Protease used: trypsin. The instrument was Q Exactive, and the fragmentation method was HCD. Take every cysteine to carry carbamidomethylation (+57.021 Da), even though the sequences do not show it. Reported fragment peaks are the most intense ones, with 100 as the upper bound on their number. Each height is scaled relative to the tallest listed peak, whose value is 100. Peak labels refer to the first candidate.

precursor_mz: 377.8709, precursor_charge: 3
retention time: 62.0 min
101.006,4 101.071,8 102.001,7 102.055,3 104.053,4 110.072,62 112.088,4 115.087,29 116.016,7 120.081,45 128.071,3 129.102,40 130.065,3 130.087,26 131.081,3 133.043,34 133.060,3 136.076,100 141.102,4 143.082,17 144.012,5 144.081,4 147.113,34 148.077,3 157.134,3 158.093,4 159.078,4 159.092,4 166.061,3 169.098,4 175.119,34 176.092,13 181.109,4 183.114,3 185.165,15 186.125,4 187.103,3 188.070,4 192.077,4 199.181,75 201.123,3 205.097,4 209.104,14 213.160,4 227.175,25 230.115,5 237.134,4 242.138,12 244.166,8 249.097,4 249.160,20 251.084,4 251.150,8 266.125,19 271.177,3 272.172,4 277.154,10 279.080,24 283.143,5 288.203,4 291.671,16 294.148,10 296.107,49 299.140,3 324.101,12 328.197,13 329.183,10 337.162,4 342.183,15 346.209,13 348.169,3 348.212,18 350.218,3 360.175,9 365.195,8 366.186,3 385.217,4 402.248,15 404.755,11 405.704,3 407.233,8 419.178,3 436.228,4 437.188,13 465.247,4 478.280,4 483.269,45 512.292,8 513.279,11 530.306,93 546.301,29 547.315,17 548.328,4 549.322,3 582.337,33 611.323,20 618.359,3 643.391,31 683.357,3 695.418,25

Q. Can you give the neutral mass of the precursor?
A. Computed: 1130.591 Da. Method: (m/z − 1.00728) × 3.

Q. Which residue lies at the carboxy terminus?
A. Lysine (K)

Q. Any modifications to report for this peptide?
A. Modifications to report: none.

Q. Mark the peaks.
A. 147.11: y1, 346.21: y3, 483.27: y4, 242.14: y4++, 582.34: y5, 291.67: y5++, 695.42: y6, 348.21: y6++, 404.76: y7++, 324.10: b2, 437.19: b3, 129.10: y1-H2O, 130.09: y1-NH3, 201.12: y2-NH3, 328.20: y3-H2O, 329.18: y3-NH3, 419.18: b3-H2O, 133.04: a1, 296.11: a2, 337.16: internal HQA, 350.22: internal LVH, 365.20: internal VHQ, 436.23: internal VHQA, 478.28: internal LVHQ, 101.07: Imm-Q, 110.07: Imm-H, 136.08: Imm-Y

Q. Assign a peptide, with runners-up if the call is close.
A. CYLLVHQAK 99%

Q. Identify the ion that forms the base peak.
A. m/z 136.076 corresponds to Imm-Y, i.e. the immonium ion of tyrosine.

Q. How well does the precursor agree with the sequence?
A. +0.2 ppm, based on a calculated m/z of 377.8708.

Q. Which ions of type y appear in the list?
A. y1, y3, y4, y5, y6 and y7.

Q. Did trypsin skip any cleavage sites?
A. Missed cleavages: none.